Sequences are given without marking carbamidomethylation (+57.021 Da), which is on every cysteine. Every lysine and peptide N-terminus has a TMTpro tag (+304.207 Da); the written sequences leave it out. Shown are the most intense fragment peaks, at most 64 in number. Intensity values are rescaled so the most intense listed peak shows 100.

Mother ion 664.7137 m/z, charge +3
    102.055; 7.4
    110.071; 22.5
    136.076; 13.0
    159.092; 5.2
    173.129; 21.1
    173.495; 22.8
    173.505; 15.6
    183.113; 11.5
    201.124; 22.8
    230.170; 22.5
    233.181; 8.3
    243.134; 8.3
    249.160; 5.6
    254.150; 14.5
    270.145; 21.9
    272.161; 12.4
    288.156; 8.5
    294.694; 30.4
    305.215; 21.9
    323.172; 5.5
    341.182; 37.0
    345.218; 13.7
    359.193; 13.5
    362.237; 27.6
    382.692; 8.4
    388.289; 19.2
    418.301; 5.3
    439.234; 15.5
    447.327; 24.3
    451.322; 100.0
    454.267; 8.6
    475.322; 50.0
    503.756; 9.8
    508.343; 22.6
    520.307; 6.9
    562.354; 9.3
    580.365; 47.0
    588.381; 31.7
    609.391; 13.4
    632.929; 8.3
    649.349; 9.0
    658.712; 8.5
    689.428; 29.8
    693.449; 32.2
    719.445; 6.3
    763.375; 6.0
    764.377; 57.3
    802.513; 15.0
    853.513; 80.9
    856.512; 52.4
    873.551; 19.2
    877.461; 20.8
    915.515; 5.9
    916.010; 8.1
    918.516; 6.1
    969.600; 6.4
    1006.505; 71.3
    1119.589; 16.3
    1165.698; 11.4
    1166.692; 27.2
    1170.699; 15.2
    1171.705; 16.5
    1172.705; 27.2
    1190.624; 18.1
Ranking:
  SQEDLEIALTHK: 99%
Elemental formula: C75[13C]14H148N18[15N]4O28 | Monoisotopic mass: 1991.1185 Da | Explained intensity: 38% | Residues the ladder does not order: S1-Q2
Ions assigned: 102.055 = immonium E; 110.071 = immonium H; 294.694 = y2^2+; 305.215 = tag ion; 345.218 = y3^2+; 451.322 = y1; 520.307 = b2; 588.381 = y2; 649.349 = b3; 658.712 = parent-H2O^3+; 689.428 = y3; 764.377 = b4; 802.513 = y4; 873.551 = y5; 877.461 = b5; 969.600 = y6-NH3; 1006.505 = b6; 1119.589 = b7; 1190.624 = b8

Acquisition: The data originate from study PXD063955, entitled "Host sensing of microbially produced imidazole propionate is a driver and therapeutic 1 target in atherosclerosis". The sample was prepared from Mus musculus. Protein cleavage by trypsin. Fragmentation by HCD; spectra measured on Orbitrap Fusion.